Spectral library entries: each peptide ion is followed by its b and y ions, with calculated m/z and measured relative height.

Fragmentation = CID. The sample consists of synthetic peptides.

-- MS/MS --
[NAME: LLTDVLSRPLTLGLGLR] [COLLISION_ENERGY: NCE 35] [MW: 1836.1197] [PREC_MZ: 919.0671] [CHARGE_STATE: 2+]
288.203   1 "y2";
328.223   2 "b3";
345.224   1 "y3";
443.250   2 "b4";
458.309   1 "y4";
498.298   2 "b9 2+";
515.330   4 "y5";
542.318   4 "b5";
548.353   2 "y10 2+";
554.840   1 "b10 2+";
591.870   1 "y11 2+";
605.364   1 "b11 2+";
628.414   3 "y6";
648.411   4 "y12 2+";
655.403   2 "b6";
661.906   1 "b12 2+";
690.417   2 "b13 2+";
697.946   100 "y13 2+";
729.462   3 "y7";
742.435   2 "b7";
746.958   4 "b14 2+";
775.469   3 "b15 2+";
805.983   2 "y15 2+";
832.011   2 "b16 2+";
842.546   2 "y8";
862.525   2 "y16 2+";
898.536   28 "b8";
939.599   41 "y9";
995.588   1 "b9";
1095.700   2 "y10";
1108.672   5 "b10";
1182.732   1 "y11";
1209.720   3 "b11";
1295.816   3 "y12";
1322.804   5 "b12";
1379.826   3 "b13";
1394.884   1 "y13";
1492.910   6 "b14";
1509.911   1 "y14";
1549.931   3 "b15";
1610.959   1 "y15";
1663.015   8 "b16";
1724.043   1 "y16"

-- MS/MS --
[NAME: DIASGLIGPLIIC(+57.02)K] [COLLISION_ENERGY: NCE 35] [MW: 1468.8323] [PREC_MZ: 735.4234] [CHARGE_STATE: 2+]
229.118   1 "b2";
300.155   1 "b3";
307.143   8 "y2";
387.187   1 "b4";
420.228   16 "y3";
444.209   2 "b5";
457.281   1 "y8 2+";
513.823   1 "y9 2+";
533.312   4 "y4";
542.333   1 "y10 2+";
557.293   22 "b6";
585.849   2 "y11 2+";
621.368   8 "y12 2+";
646.396   1 "y5";
670.377   55 "b7";
727.398   11 "b8";
743.448   22 "y6";
800.470   100 "y7";
824.451   1 "b9";
913.554   33 "y8";
937.535   3 "b10";
1026.638   4 "y9";
1050.619   18 "b11";
1083.659   6 "y10";
1163.703   10 "b12";
1170.692   5 "y11";
1241.729   1 "y12";
1323.734   3 "b13"

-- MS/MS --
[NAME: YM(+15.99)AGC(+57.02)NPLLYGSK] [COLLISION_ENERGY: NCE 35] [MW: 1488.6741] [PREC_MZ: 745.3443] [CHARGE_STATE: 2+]
234.145   1 "y2";
291.166   13 "y3";
311.106   16 "b2";
382.143   8 "b3";
389.229   1 "y7 2+";
439.165   3 "b4";
446.250   1 "y8 2+";
454.230   33 "y4";
526.266   1 "y9 2+";
567.314   15 "y5";
590.295   5 "y11 2+";
599.195   6 "b5";
663.813   12 "y12 2+";
680.398   3 "y6";
713.238   50 "b6";
777.451   31 "y7";
810.291   1 "b7";
891.493   19 "y8";
923.375   10 "b8";
1036.459   23 "b9";
1051.524   13 "y9";
1108.546   37 "y10";
1179.583   100 "y11";
1199.522   20 "b10";
1256.544   2 "b11";
1326.618   1 "y12";
1343.576   3 "b12"

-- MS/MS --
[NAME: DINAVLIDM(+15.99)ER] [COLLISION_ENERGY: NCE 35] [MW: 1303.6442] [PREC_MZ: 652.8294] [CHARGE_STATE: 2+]
229.118   3 "b2";
304.162   4 "y2";
340.158   1 "y5 2+";
343.161   8 "b3";
414.198   27 "b4";
446.234   1 "y7 2+";
451.197   8 "y3";
481.752   1 "y8 2+";
513.267   47 "b5";
538.774   14 "y9 2+";
566.224   64 "y4";
595.316   1 "y10 2+";
626.351   41 "b6";
679.308   52 "y5";
739.435   34 "b7";
792.392   100 "y6";
854.462   4 "b8";
891.460   30 "y7";
962.498   6 "y8";
1001.497   5 "b9";
1076.541   8 "y9";
1130.540   4 "b10"

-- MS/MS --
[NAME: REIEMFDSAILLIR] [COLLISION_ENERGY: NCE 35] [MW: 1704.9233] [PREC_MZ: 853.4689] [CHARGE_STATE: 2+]
286.151   2 "b2";
288.203   1 "y2";
393.266   1 "y7 2+";
399.235   2 "b3";
401.287   2 "y3";
461.210   1 "b7 2+";
504.726   1 "b8 2+";
514.371   3 "y4";
524.313   1 "y9 2+";
528.278   14 "b4";
540.245   3 "b9 2+";
596.787   3 "b10 2+";
627.455   2 "y5";
653.329   3 "b11 2+";
654.355   1 "y11 2+";
659.318   4 "b5";
698.492   3 "y6";
709.871   2 "b12 2+";
710.897   1 "y12 2+";
766.413   2 "b13 2+";
775.418   1 "y13 2+";
785.524   100 "y7";
806.387   6 "b6";
900.551   6 "y8";
921.413   87 "b7";
1008.445   1 "b8";
1047.620   6 "y9";
1079.483   16 "b9";
1178.660   22 "y10";
1192.567   12 "b10";
1305.651   10 "b11";
1307.703   7 "y11";
1418.735   11 "b12";
1420.787   8 "y12";
1531.819   13 "b13";
1549.829   10 "y13"

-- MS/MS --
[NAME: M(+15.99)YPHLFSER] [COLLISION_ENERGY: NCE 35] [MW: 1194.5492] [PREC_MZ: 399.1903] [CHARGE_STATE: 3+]
175.119   2 "y1";
196.100   1 "y3 2+";
269.635   2 "y4 2+";
273.112   4 "b4 2+";
304.162   1 "y2";
311.106   13 "b2";
326.177   17 "y5 2+";
329.655   7 "b5 2+";
391.194   17 "y3";
394.706   1 "y6 2+";
403.189   1 "b6 2+";
408.159   1 "b3";
443.233   100 "y7 2+";
446.705   1 "b7 2+";
524.764   16 "y8 2+";
538.262   19 "y4";
545.218   9 "b4";
651.346   5 "y5";
658.302   1 "b5";
805.370   1 "b6"

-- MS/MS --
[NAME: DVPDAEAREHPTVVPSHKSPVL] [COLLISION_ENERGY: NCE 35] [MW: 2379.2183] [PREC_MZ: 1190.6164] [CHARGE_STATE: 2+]
415.255   1 "y4";
498.219   1 "b5";
543.350   5 "y5";
582.343   1 "y11 2+";
609.281   1 "b11 2+";
627.262   1 "b6";
659.805   1 "b12 2+";
680.409   3 "y6";
698.299   1 "b7";
699.399   1 "y13 2+";
709.339   1 "b13 2+";
763.920   1 "y14 2+";
767.441   2 "y7";
807.400   1 "b15 2+";
841.970   1 "y15 2+";
850.916   1 "b16 2+";
854.400   2 "b8";
864.494   46 "y8";
877.489   15 "y16 2+";
919.445   7 "b17 2+";
942.010   2 "y17 2+";
963.562   18 "y9";
977.529   50 "y18 2+";
983.443   32 "b9";
983.492   32 "b18 2+";
1027.009   7 "b19 2+";
1035.042   4 "y19 2+";
1062.631   4 "y10";
1075.535   2 "b20 2+";
1083.569   24 "y20 2+";
1120.502   34 "b10";
1125.069   21 "b21 2+";
1133.103   100 "y21 2+";
1163.678   3 "y11";
1217.555   1 "b11";
1260.731   26 "y12";
1318.602   1 "b12";
1397.790   7 "y13";
1417.671   22 "b13";
1516.739   72 "b14";
1526.833   2 "y14";
1613.792   1 "b15";
1682.934   4 "y15";
1700.824   2 "b16";
1753.971   1 "y16";
1837.883   6 "b17";
1883.013   1 "y17";
1954.051   1 "y18";
1965.978   2 "b18"

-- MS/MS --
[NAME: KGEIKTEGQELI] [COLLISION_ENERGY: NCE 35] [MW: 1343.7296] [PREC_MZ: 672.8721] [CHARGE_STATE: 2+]
245.186   2 "y2";
315.166   6 "b3";
329.200   1 "b6 2+";
374.229   1 "y3";
393.721   1 "b7 2+";
422.232   1 "b8 2+";
428.250   25 "b4";
459.251   1 "y8 2+";
486.261   4 "b9 2+";
502.287   1 "y4";
515.793   1 "y9 2+";
550.783   23 "b10 2+";
556.345   13 "b5";
559.309   4 "y5";
580.314   1 "y10 2+";
607.325   100 "b11 2+";
657.393   5 "b6";
688.351   1 "y6";
786.436   28 "b7";
789.399   5 "y7";
843.457   3 "b8";
917.494   8 "y8";
971.516   11 "b9";
1030.578   6 "y9";
1100.558   10 "b10";
1159.620   2 "y10";
1213.642   1 "b11";
1216.642   12 "y11"

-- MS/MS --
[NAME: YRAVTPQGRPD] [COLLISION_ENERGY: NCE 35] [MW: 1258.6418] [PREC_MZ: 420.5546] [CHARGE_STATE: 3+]
134.045   1 "y1";
231.098   2 "y2";
245.642   1 "b4 2+";
296.166   12 "b5 2+";
320.172   1 "b2";
335.169   100 "y6 2+";
344.692   6 "b6 2+";
385.693   13 "y7 2+";
387.199   3 "y3";
391.209   1 "b3";
408.722   43 "b7 2+";
435.227   1 "y8 2+";
437.233   1 "b8 2+";
444.220   34 "y4";
470.746   1 "y9 2+";
490.277   8 "b4";
515.283   2 "b9 2+";
572.279   8 "y5";
591.325   50 "b5";
669.331   8 "y6";
688.378   1 "b6";
770.379   1 "y7";
816.436   1 "b7"

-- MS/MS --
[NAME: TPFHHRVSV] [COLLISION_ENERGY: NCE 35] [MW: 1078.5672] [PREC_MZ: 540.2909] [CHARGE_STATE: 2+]
199.108   4 "b2";
205.118   2 "y2";
242.121   1 "b4 2+";
299.177   2 "y5 2+";
304.187   2 "y3";
346.176   9 "b3";
367.706   76 "y6 2+";
388.701   22 "b6 2+";
438.235   35 "b7 2+";
441.241   100 "y7 2+";
460.288   35 "y4";
481.751   35 "b8 2+";
483.235   23 "b4";
489.767   57 "y8 2+";
597.347   87 "y5";
620.294   7 "b5";
734.406   59 "y6";
776.395   5 "b6";
875.464   1 "b7";
881.474   19 "y7";
962.495   1 "b8";
978.527   1 "y8"

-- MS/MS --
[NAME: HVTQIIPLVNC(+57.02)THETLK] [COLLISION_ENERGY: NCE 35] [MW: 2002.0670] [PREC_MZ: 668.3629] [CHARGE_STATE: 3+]
237.135   15 "b2";
260.197   1 "y2";
290.166   1 "b5 2+";
314.177   1 "y5 2+";
338.182   2 "b3";
346.708   6 "b6 2+";
361.245   3 "y3";
364.701   1 "y6 2+";
395.235   6 "b7 2+";
444.716   2 "y7 2+";
451.777   1 "b8 2+";
466.241   7 "b4";
490.287   5 "y4";
501.737   6 "y8 2+";
551.271   10 "y9 2+";
558.332   1 "b10 2+";
579.325   25 "b5";
607.814   1 "y10 2+";
627.346   4 "y5";
638.348   3 "b11 2+";
656.340   37 "y11 2+";
692.409   35 "b6";
712.882   12 "y12 2+";
728.394   5 "y6";
769.424   6 "y13 2+";
789.462   1 "b7";
821.922   4 "b14 2+";
833.453   4 "y14 2+";
872.446   5 "b15 2+";
883.977   100 "y15 2+";
888.424   6 "y7";
902.546   10 "b8";
928.988   3 "b16 2+";
933.511   13 "y16 2+";
1001.614   4 "b9";
1002.467   25 "y8";
1101.536   6 "y9";
1115.657   1 "b10";
1214.620   2 "y10";
1275.688   1 "b11";
1311.673   33 "y11";
1376.735   1 "b12";
1424.757   1 "y12";
1537.841   1 "y13"